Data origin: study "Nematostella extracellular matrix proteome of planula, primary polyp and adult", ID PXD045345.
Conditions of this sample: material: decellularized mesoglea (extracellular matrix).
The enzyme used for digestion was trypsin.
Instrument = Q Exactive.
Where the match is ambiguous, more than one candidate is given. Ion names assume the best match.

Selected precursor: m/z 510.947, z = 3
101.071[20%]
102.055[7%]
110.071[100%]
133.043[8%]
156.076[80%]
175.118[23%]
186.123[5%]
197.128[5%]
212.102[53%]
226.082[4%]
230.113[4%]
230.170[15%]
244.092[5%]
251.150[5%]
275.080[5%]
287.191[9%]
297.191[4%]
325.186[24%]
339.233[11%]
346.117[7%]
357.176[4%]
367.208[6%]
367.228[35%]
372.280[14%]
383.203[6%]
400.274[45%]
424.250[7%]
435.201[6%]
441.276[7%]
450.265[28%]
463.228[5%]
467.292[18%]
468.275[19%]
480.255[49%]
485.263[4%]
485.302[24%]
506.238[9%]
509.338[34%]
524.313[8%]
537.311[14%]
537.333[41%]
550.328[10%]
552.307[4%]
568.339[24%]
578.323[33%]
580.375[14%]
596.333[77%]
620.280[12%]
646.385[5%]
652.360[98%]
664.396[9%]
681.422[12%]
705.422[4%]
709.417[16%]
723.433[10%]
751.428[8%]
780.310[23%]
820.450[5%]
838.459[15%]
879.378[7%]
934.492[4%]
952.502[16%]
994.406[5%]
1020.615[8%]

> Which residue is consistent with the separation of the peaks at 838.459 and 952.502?
Observed 114.043, residue mass 114.043, matched to asparagine (N).

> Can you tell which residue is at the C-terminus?
Histidine (H).

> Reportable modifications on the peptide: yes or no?
Yes. Modification entry: a TMT 6/10/11-plex tag on the N-terminus.

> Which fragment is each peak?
[(101.071, "Imm-Q"), (102.055, "Imm-E"), (110.071, "Imm-H"), (156.076, "y(1)+"), (197.128, "int. VP"), (212.102, "int. PN"), (226.082, "int. EN-H2O"), (230.113, "int. TQ"), (230.170, "tag ion"), (244.092, "int. EN"), (251.150, "y(2)-H2O+"), (325.186, "int. PNL"), (339.233, "a(1)+"), (357.176, "int. IEN"), (367.228, "b(1)+"), (383.203, "y(3)+"), (450.265, "b(2)-H2O+"), (463.228, "y(4)-NH3+"), (468.275, "b(2)+"), (480.255, "y(4)+"), (568.339, "a(3)+"), (578.323, "b(3)-H2O+"), (596.333, "b(3)+"), (681.422, "a(4)+"), (709.417, "b(4)+"), (820.450, "b(5)-H2O+"), (838.459, "b(5)+"), (934.492, "b(6)-H2O+"), (952.502, "b(6)+")]

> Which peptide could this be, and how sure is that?
[TMT6plex]-HTQIENVPNLH
ID confidence: 0.99

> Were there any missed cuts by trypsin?
None were missed.